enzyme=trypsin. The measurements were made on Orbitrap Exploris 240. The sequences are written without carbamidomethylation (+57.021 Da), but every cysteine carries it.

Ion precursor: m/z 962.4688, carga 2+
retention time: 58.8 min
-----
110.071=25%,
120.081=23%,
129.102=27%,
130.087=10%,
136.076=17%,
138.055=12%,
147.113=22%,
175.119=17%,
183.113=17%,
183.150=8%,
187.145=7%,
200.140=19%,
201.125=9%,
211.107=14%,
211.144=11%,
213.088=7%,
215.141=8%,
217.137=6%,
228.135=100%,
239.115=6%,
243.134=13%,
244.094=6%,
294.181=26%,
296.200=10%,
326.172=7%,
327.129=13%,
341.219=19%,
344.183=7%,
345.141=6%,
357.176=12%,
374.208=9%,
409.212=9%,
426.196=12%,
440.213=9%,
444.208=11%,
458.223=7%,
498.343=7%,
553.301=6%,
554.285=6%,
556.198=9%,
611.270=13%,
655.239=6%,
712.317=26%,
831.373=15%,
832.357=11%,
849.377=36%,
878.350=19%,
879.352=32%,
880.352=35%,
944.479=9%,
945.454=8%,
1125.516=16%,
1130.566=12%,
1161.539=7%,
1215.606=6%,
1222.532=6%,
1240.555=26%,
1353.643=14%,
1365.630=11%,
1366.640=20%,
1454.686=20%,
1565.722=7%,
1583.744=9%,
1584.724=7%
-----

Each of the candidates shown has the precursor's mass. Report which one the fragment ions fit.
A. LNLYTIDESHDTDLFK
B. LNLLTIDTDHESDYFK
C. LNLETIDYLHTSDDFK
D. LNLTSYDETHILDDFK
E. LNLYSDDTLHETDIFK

C, peptide LNLETIDYLHTSDDFK. For the b and y ions, the match counts are 5 for A, 5 for B, 13 for C, 6 for D and 5 for E.

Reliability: 99%
Fragment ions:
b2: 228.14
y7: 849.38
y1-H2O: 129.10
y2: 294.18
y6: 712.32
y10: 1240.56
immonium H: 110.07
immonium F: 120.08
y1: 147.11
y12: 1454.69
a2: 200.14
b3: 341.22
immonium Y: 136.08
y9: 1125.52
y7-H2O: 831.37
b2-NH3: 211.11
y11: 1353.64
y5: 611.27
internal LE: 243.13
internal NLE: 357.18
y7-NH3: 832.36
y1-NH3: 130.09
y13: 1583.74
b8-H2O: 944.48
y3: 409.21
b8-NH3: 945.45
internal TI: 215.14
internal NLET: 458.22
internal TI-CO: 187.15
y13-H2O: 1565.72
internal LET-H2O: 326.17
internal LET: 344.18
y10-H2O: 1222.53
b5-H2O: 553.30
b5-NH3: 554.29
internal HT: 239.12
Apparently also in the isolation window: AGDTVIPLYIPQCGECK (2+), giving b3 244.09, b4 345.14, b5 444.21, y7 878.35